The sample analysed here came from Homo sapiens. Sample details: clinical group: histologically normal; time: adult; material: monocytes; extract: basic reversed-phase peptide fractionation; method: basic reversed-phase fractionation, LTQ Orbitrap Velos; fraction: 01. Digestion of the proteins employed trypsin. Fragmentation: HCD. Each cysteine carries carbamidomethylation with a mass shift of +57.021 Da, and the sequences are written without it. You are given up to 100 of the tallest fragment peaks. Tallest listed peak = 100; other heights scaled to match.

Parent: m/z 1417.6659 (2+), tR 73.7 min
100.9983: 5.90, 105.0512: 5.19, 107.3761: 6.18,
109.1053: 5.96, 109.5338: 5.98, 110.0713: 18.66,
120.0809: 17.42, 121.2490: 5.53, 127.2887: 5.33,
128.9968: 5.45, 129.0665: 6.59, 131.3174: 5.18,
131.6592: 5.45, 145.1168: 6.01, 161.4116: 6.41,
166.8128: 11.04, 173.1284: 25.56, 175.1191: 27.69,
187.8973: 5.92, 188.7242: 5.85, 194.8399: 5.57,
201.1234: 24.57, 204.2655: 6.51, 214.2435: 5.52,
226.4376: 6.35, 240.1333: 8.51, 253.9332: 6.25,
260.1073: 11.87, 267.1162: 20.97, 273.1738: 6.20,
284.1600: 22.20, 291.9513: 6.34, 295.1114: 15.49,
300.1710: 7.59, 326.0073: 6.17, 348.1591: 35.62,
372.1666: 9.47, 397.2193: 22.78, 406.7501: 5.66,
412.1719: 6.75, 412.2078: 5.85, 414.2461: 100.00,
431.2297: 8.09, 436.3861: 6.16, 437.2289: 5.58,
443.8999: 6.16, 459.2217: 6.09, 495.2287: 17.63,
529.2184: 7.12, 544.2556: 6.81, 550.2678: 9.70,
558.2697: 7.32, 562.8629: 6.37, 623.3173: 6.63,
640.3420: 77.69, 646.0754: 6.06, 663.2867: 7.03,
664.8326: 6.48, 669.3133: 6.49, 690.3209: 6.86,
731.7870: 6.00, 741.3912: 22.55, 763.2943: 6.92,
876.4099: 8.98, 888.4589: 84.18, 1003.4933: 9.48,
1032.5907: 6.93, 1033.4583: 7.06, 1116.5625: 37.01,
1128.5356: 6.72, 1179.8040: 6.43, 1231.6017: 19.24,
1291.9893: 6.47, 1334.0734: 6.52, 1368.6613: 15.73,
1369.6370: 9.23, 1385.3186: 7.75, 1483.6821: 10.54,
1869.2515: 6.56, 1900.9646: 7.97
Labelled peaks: {"175.1191": "y1", "414.2461": "y4", "640.3420": "y6", "741.3912": "y7", "888.4589": "y8", "1003.4933": "y9", "1116.5625": "y10", "1231.6017": "y11", "1368.6613": "y12", "1483.6821": "y13", "201.1234": "b2", "348.1591": "b3", "495.2287": "b4", "397.2193": "y4-NH3", "623.3173": "y6-NH3", "284.1600": "b3-CH4SO", "431.2297": "b4-CH4SO", "876.4099": "b7-CH4SO", "173.1284": "a2", "240.1333": "int PAA", "260.1073": "int MQ", "267.1162": "int M[Oxidation]F-CO", "295.1114": "int M[Oxidation]F", "372.1666": "int QWG", "110.0713": "imm(H)", "120.0809": "imm(F)"}
Peptide: SLM[Oxidation]FMQWGQLLDHDLDFTPEPAAR - 99%
Modifications: oxidation on M3 | Share of listed intensity explained: 66% | Organism: Homo sapiens | Measured neutral mass: 2833.317 Da